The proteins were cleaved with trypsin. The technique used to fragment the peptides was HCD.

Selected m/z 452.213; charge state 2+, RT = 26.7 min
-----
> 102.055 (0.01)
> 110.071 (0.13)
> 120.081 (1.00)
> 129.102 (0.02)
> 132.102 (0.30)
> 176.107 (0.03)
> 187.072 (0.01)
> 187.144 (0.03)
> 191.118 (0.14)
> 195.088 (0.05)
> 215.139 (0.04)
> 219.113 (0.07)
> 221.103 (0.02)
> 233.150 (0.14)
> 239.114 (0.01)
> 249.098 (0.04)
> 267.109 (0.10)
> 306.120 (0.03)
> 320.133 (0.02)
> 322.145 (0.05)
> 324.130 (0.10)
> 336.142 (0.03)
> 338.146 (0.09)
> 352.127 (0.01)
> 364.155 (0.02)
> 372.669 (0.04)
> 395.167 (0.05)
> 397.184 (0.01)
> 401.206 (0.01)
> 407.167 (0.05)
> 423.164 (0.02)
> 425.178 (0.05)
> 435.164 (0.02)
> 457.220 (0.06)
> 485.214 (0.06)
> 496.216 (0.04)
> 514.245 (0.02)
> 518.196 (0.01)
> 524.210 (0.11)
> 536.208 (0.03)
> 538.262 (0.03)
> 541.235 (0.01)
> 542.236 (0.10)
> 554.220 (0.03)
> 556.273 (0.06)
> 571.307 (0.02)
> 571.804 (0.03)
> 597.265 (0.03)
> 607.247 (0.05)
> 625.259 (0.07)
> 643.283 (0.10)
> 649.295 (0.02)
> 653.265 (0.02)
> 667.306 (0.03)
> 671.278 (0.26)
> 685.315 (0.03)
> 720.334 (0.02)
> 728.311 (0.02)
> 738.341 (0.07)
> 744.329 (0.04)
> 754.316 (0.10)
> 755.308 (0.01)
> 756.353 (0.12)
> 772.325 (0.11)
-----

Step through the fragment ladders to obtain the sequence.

Converting the precursor at m/z 452.213 (2+) to neutral mass gives 902.411 Da.

Beginning at water plus a proton (19.018), read the y ions from the C-terminus:
y1 132.102: +113.084 = L/I
y2 233.150: +101.048 = T
y? 556.273: +323.123 = a mass that would fit H + W
y? 685.315: +129.042 = E
y? 756.353: +71.038 = A
What is left from the last y ion to MH+: 147.07 = F

b series (read from the N-terminus; start 1.007, a proton):
b2 219.113: +218.106 = a mass that would fit A + F
b4 485.214: +266.101 = a mass that would fit E + H
b5 542.236: +57.022 = G
b6 671.278: +129.042 = E
b7 772.325: +101.047 = T
MH+ - H2O - last b ion: 113.08 = L/I

The complement of y 556.273 lies 137.06 from b 485.214: H

Result: FAEHGETL, 902.413 Da (calculated). The masses do not tell L from I, so that choice is not read from the ladders.

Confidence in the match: firm
Fragment assignments: {"imm F": 120.08, "y_1": 132.10, "b_6": 671.28, "y_2": 233.15, "a_2": 191.12, "imm H": 110.07, "y_7": 756.35, "b_7": 772.33, "b_5": 542.24, "b_7-18": 754.32, "internal EHG": 324.13, "internal EH": 267.11, "a_6": 643.28, "internal AEH": 338.15, "y_7-18": 738.34, "b_2": 219.11, "b_4": 485.21, "y_5": 556.27, "a_4": 457.22, "internal AEHG": 395.17, "internal HGET": 425.18, "internal HG": 195.09, "internal EH-18": 249.10, "a_7": 744.33, "y_2-18": 215.14, "b_6^2": 336.14, "y_6-18": 667.31, "internal EHG-18": 306.12, "y_6": 685.32, "y_5-18": 538.26, "b_6-18": 653.27, "internal AEH-18": 320.13, "internal EH-28": 239.11, "imm E": 102.06, "internal GE": 187.07, "y_4-18": 401.21}